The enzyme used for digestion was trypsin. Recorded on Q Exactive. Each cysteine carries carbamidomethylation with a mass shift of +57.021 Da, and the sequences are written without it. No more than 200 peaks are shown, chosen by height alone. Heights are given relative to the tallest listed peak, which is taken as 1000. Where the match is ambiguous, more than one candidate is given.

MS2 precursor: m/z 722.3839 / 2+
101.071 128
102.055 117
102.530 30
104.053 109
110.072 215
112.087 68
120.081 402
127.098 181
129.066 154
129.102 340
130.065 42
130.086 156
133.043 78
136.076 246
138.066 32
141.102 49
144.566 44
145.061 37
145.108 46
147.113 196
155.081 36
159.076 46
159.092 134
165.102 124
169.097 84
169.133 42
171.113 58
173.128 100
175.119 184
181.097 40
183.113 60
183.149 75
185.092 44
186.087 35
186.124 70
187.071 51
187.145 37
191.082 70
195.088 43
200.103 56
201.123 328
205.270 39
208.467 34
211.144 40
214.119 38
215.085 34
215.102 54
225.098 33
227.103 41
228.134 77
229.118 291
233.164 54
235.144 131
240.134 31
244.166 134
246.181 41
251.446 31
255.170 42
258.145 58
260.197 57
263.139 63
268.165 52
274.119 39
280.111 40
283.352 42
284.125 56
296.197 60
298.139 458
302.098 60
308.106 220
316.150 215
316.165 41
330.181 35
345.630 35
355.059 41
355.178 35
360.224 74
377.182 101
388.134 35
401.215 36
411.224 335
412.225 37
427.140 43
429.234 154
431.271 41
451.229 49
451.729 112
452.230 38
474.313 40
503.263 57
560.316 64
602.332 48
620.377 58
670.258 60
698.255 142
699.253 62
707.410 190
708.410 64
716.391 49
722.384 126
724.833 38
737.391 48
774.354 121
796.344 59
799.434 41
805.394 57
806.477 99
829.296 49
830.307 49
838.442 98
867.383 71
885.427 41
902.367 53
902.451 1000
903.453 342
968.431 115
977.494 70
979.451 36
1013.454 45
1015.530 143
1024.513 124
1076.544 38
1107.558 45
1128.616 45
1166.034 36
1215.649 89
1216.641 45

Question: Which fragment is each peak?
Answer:
y1 +K	147.113
y4 +AGR	431.271
y5 +E	560.316
y7 +NM	805.394
y8 +P	902.451
y8++	451.729
y9 +L	1015.530
y10 +L	1128.616
y11 +S	1215.649
b2 +DL	229.118
b3 +S	316.150
b4 +L	429.234
y1-H2O	129.102
y1-NH3	130.086
y8-NH3	885.427
b3-H2O	298.139
b4-H2O	411.224
a2	201.123
parent++	722.384
imm(E)	102.055
imm(M)	104.053
imm(R-NH3)	112.087
b4-H2O 13C	412.225
y8++ 13C	452.230
y8 13C	903.453

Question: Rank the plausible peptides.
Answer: DLSLLPNMEAGRK, probability 99%

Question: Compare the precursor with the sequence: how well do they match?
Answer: The theoretical value, m/z 722.3849, yields a relative error of -1.3 ppm.

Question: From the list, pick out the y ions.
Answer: y1, y4, y5, y7, y8, y9, y10 and y11.